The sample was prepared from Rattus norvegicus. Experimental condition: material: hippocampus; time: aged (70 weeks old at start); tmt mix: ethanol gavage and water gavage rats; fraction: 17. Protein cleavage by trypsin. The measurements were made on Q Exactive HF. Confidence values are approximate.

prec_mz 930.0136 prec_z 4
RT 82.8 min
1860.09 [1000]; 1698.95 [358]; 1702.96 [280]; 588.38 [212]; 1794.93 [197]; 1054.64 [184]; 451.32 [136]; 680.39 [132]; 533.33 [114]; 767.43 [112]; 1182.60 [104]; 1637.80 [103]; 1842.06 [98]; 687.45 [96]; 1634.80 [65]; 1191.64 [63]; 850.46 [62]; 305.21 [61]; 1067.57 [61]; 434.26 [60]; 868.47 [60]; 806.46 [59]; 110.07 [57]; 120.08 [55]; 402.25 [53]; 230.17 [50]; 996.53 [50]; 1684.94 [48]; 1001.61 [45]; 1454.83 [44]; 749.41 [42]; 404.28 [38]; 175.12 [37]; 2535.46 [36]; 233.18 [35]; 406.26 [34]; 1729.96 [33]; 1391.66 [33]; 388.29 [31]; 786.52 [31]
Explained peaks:
110.07  imm(H)
120.08  imm(F)
305.21  whole tag
406.26  a1
434.26  b1
451.32  y1
533.33  b2
588.38  y2
680.39  b3
687.45  y3
749.41  b4-H2O
767.43  b4
786.52  y4
850.46  b5-H2O
868.47  b5
996.53  b6
1001.61  y6
1067.57  b7
1182.60  b8
2535.46  y18
Likeliest peptide: [+304.2071]-EVFSTQADLSGITGDK[+304.2071]DLMVSQVVHK[+304.2071]
Probability correct: 99%
PTMs: a TMTpro tag on the N-terminus, a TMTpro tag on K16 and a TMTpro tag on K26
Elemental formula: C145[13C]21H273N35[15N]6O51S
Error: -0.6 ppm
Cleavages seen: 13 of 25
Precursor neutral mass: 3716.025 Da
Order not fixed by the main ion series: L9-V20, S21-Q22